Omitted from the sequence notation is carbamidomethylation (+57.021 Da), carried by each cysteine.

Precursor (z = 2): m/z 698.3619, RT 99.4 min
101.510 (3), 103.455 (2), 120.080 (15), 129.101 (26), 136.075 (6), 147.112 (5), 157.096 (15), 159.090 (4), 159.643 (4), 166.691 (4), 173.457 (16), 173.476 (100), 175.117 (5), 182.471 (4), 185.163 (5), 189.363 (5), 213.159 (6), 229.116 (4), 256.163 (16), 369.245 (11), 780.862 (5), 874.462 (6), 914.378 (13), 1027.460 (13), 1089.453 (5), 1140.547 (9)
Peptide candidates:
- [+43.0058]-IVLLDCSLEYK - good
Modifications: carbamylation on the N-terminus | Formula: C62H102N14O20S | Cleavages seen: 5 of 10 | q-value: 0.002 | Neutral mass: 1394.709 Da | Residues the ladder does not order: D5-Y10
Assigned peaks: 129.101 = a1, 136.075 = immonium Y, 147.112 = y1, 157.096 = b1, 256.163 = b2, 369.245 = b3, 914.378 = y7, 1027.460 = y8, 1140.547 = y9

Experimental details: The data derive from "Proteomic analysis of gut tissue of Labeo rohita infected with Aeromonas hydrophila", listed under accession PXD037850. In terms of species, the sample is from Labeo rohita. Conditions of this sample: material: intestine tissue; treatment: vehicle (PBS injection); time: 48 hours post infection. Enzyme: trypsin. Acquisition details: instrument Orbitrap Fusion, fragmentation HCD.